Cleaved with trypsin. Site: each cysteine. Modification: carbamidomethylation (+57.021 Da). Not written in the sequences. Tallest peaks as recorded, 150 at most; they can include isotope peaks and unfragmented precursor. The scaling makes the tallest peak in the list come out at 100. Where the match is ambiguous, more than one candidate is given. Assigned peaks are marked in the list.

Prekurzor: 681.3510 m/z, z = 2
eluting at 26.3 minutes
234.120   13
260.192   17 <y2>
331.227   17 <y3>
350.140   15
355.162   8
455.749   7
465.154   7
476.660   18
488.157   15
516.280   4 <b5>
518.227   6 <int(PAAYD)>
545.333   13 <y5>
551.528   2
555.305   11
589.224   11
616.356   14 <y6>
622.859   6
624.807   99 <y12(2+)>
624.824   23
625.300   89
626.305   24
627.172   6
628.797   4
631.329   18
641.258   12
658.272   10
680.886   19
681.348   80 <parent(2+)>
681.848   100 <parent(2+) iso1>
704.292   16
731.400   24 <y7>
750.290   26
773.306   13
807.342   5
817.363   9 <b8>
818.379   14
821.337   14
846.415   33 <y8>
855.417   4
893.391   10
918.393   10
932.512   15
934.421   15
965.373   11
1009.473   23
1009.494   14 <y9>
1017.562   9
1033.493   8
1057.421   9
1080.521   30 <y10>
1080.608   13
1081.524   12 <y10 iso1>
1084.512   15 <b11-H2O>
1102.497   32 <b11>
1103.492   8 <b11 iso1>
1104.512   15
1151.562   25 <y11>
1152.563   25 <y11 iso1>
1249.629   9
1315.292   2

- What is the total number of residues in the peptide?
  A total of 13 residues.

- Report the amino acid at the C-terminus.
  Lysine [K].

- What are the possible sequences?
  - LPAAYDDAVDAIK - confident, 99%

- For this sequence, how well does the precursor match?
  Theoretical m/z 681.3510; mass error 0.0 ppm.

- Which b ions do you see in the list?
  b5, b8 and b11.

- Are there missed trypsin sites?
  No missed cleavages.